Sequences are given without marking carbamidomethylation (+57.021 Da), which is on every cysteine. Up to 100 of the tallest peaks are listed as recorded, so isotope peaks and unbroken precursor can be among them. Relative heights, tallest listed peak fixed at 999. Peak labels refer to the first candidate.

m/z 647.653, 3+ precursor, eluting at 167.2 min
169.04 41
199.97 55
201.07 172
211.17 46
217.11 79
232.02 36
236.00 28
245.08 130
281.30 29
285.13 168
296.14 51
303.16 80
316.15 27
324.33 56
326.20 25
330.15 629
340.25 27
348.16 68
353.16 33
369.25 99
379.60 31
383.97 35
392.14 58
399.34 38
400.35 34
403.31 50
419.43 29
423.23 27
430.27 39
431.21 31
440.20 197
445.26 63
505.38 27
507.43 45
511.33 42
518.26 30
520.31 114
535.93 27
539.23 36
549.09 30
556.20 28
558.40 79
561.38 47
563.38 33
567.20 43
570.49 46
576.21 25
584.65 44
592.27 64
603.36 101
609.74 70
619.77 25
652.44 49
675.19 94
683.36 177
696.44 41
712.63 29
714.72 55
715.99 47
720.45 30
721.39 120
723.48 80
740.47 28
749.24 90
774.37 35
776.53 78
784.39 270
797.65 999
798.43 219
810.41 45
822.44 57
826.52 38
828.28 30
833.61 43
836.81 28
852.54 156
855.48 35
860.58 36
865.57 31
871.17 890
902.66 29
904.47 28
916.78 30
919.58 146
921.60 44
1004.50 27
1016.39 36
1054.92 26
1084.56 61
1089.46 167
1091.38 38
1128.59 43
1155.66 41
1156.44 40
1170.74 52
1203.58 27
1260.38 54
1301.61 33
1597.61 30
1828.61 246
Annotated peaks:
y3: 369.25
y4: 440.20
y5++: 285.13
y7: 683.36
y8: 784.39
y11: 1089.46
y13++: 675.19
y14++: 749.24
y15++: 797.65
y16++: 871.17
b2: 201.07
b3: 348.16
b4: 445.26
b5: 592.27
b7: 852.54
b16++: 855.48
y4-NH3: 423.23
b3-H2O: 330.15
b6-H2O: 721.39
b8-H2O: 921.60
Peptide matches:
1. ISFPFFISSMTGGEAHGR (0.99)
Chemical formula: C88H129N23O25S | Calculated mass: 1939.9251 Da | Matched intensity: 53% | Protein's organism: Leishmania donovani | Precursor neutral mass: 1939.937 Da | Residues the ladder does not order: I1-S2, F6-I7, S8-M10, G17-R18

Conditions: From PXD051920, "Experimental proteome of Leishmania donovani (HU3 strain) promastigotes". Sample from Leishmania donovani. Conditions of this sample: strain: HU3; material: promastigote cells; time: mid-logarithmic growth phase; medium: RPMI with 10% fetal bovine serum and hemin. The protease used was trypsin. The experiment used LTQ Orbitrap Velos as its mass spectrometer. MS2 resolution: low (0.5 m/z tolerance).